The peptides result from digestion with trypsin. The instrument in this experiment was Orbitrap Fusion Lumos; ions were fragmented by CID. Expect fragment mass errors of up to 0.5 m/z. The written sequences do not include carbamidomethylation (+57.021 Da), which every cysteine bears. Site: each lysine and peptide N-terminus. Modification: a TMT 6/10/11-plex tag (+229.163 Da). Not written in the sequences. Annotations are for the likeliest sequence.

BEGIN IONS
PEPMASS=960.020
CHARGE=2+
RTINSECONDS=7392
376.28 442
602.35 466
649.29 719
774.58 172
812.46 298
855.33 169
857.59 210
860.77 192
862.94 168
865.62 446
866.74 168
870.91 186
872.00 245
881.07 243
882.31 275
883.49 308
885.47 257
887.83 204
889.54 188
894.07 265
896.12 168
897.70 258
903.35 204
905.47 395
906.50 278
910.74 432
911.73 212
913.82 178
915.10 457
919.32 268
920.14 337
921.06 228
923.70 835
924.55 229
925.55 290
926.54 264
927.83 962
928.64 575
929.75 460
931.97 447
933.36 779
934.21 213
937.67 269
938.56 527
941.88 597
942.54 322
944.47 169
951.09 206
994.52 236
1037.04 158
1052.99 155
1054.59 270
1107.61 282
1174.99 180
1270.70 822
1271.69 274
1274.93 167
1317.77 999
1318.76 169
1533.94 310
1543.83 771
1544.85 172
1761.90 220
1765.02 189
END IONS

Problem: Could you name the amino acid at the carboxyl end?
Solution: Residue: lysine (K).

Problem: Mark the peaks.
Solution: 376.28 [y1 +K] | 649.29 [y4 +TGD] | 865.62 [y6 +TD] | 994.52 [y7 +E] | 1107.61 [y8 +L] | 1317.77 [y10 +PL] | 1533.94 [y12 +SE] | 602.35 [b4] | 812.46 [b6 +PL] | 925.55 [b7 +L] | 1054.59 [b8 +E] | 1270.70 [b10 +TD] | 1543.83 [b13 +TGD] | 951.09 [prec-H2O 2+] | 866.74 [y6 isotope] | 1271.69 [b10 isotope] | 1318.76 [y10 isotope] | 1544.85 [b13 isotope]

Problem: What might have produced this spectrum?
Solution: GVSEPLLETDTGDK (confidence 99%)

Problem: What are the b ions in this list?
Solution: b4, b6, b7, b8, b10 and b13.

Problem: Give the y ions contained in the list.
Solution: y1, y4, y6, y7, y8, y10 and y12.